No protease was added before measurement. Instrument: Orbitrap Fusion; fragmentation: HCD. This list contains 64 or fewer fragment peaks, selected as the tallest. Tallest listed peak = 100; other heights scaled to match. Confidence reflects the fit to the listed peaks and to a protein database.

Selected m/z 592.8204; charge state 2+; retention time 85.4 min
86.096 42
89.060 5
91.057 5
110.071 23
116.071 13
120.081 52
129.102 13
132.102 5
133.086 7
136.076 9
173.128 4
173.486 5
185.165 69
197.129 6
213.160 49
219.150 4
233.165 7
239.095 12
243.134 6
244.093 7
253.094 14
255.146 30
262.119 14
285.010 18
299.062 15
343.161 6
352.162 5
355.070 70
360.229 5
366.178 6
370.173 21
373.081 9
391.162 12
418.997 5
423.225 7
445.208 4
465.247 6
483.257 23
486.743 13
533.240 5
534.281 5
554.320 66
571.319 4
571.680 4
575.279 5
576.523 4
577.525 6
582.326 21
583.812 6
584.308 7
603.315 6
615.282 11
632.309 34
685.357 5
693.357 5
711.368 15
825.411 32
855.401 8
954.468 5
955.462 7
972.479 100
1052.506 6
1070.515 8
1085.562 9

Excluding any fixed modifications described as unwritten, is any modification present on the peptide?
No modification to report.

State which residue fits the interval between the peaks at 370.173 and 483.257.
They sit 113.084 apart, and that matches leucine or isoleucine (L/I) (residue mass 113.084).

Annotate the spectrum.
255.146,y2
370.173,y3
483.257,y4
582.326,y5
711.368,y6
825.411,y7
972.479,y8
486.743,y8 2+
1085.562,y9
213.160,b2
360.229,b3
603.315,b5
534.281,b9 2+
352.162,y3-H2O
465.247,y4-H2O
693.357,y6-H2O
954.468,y8-H2O
955.462,y8-NH3
685.357,b6-NH3
185.165,a2
583.812,precursor-H2O 2+
584.308,precursor-NH3 2+
244.093,int. NE
253.094,int. DH
262.119,int. FN
343.161,int. NEV
366.178,int. LDH
391.162,int. FNE
86.096,L/I immonium
110.071,H immonium
120.081,F immonium

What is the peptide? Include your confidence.
VLFNEVLDHV
Reliability: 99%

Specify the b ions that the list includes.
b2, b3, b5 and b9.

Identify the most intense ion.
What appears at m/z 972.479 is y8, namely the last 8 residues (FNEVLDHV), charge 1+.